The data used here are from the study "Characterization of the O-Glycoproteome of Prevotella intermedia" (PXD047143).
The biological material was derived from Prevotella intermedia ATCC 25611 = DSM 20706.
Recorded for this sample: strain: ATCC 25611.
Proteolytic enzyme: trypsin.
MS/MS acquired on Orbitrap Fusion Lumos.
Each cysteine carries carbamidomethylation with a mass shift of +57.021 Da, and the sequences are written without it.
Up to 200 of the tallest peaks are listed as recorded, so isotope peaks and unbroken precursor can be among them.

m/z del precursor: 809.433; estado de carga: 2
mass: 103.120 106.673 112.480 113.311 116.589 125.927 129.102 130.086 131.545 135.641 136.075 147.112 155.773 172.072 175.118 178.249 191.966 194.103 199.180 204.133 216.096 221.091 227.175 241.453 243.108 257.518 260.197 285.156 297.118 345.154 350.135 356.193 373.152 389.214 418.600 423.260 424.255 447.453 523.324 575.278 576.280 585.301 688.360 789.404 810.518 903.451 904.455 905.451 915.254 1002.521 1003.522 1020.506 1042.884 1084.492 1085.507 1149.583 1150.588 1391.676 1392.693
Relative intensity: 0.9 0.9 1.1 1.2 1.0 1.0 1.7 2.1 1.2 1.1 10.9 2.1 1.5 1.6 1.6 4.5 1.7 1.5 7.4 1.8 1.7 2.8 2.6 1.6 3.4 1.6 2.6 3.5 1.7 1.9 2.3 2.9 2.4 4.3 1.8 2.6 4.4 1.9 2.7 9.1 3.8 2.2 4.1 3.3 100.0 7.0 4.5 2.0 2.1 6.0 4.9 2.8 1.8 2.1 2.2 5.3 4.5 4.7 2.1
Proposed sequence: ILGNAFVNTIGENAGK
Posterior probability: 99%
Elemental formula: C71H116N20O23
Matched intensity: 35%
Backbone bonds with an ion: 10 of 15
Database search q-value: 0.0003
Neutral mass: 1616.851 Da
Fragment annotation: 147.112 [y1+], 204.133 [y2+], 389.214 [y4+], 575.278 [y6+], 688.360 [y7+], 789.404 [y8+], 903.451 [y9+], 1002.521 [y10+], 1149.583 [y11+], 1391.676 [y14+], 227.175 [b2+], 129.102 [y1-H2O+], 130.086 [y1-NH3+], 199.180 [a2+], 172.072 [internal GN], 216.096 [internal NT], 243.108 [internal GNA], 285.156 [internal LGN], 356.193 [internal LGNA], 576.280 [y6+ M+1], 904.455 [y9+ M+1], 905.451 [y9+ M+2], 1003.522 [y10+ M+1], 1150.588 [y11+ M+1]